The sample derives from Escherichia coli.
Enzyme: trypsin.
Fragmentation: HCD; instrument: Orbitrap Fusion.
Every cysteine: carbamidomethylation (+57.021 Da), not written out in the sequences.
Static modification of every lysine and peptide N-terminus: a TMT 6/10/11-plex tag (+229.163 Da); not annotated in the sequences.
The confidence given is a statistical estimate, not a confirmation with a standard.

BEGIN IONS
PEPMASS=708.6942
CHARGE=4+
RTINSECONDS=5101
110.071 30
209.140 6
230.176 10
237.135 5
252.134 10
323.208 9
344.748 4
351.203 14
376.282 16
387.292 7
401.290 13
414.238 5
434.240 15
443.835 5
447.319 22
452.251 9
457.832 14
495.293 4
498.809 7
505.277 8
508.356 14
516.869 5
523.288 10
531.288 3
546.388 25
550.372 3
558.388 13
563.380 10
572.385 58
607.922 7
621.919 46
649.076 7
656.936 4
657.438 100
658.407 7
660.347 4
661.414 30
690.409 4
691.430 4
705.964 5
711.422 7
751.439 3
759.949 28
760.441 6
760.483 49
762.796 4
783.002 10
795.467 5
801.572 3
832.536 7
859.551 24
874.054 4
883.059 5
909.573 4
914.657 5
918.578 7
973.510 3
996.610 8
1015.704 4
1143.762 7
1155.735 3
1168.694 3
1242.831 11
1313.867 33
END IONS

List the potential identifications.
KTLLTQVAPPGVTAHVVDVAK
Estimated probability: 0.99

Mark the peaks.
110.07 is immonium H; 209.14 is int(HV-CO); 237.14 is int(HV); 252.13 is int(PPG); 344.75 is b2(2+); 376.28 is y1; 401.29 is b3(2+); 447.32 is y2; 457.83 is b4(2+); 498.81 is y7(2+); 508.36 is b5(2+); 546.39 is y3; 563.38 is b6-H2O(2+); 572.39 is b6(2+); 621.92 is b7(2+); 657.44 is b8(2+); 658.41 is b15(3+); 661.41 is y4; 691.43 is b16(3+); 705.96 is b9(2+); 711.42 is y12(2+); 751.44 is y13-NH3(2+); 759.95 is y13(2+); 760.48 is y5; 762.80 is b18(3+); 783.00 is b11(2+); 795.47 is y14(2+); 801.57 is b3; 832.54 is b12(2+); 859.55 is y6; 874.05 is b13-H2O(2+); 883.06 is b13(2+); 909.57 is b14-H2O(2+); 914.66 is b4; 918.58 is b14(2+); 996.61 is y7; 1015.70 is b5; 1143.76 is b6; 1168.69 is y9; 1242.83 is b7; 1313.87 is b8

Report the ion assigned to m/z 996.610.
The annotation at m/z 996.610 is y7, which stands for the last 7 residues (HVVDVAK), charge 1+.

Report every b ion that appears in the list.
b2, b3, b4, b5, b6, b7, b8, b9, b11, b12, b13, b14, b15, b16 and b18.